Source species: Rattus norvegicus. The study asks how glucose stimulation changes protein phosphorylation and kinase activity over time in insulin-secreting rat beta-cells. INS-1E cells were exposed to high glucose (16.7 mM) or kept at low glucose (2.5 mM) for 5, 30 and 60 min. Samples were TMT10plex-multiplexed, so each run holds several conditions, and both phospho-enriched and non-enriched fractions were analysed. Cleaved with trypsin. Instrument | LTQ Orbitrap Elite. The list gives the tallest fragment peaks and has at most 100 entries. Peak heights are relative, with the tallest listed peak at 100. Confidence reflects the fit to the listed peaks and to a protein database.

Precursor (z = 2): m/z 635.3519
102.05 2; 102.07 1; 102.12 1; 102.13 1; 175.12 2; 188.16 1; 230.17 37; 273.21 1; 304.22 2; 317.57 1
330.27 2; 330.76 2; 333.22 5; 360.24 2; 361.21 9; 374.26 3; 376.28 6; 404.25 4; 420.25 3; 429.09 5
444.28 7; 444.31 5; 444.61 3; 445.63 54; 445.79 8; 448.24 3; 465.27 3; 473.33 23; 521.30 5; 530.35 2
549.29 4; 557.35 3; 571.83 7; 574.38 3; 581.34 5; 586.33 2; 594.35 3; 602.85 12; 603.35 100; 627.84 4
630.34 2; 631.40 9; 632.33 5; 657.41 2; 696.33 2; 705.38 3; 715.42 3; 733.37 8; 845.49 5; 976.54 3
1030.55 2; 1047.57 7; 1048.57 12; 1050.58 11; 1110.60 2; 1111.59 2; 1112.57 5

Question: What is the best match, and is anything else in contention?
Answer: (+229.16)-MSTM(+15.99)TPK(+229.16)
Assignment confidence: 0.99
Competing matches: none in contention

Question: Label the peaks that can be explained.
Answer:
230.17,cleaved tag
333.22,a1
361.21,b1
376.28,y1
420.25,a2
448.24,b2
473.33,y2
521.30,a3
549.29,b3
557.35,y3-NH3
574.38,y3
603.35,parent-CH4SO^2+
632.33,b4-CH4SO
657.41,y4-CH4SO
696.33,b4
733.37,b5-CH4SO
845.49,y6-CH4SO

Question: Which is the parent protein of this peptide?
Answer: Transmembrane emp24 domain-containing protein 2 (Tmed2, Q63524), residues 98 to 104; the same sequence is also encoded elsewhere (other genes: 2).

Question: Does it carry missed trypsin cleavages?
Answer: No, none.

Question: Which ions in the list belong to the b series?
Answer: b1, b2, b3 and b4.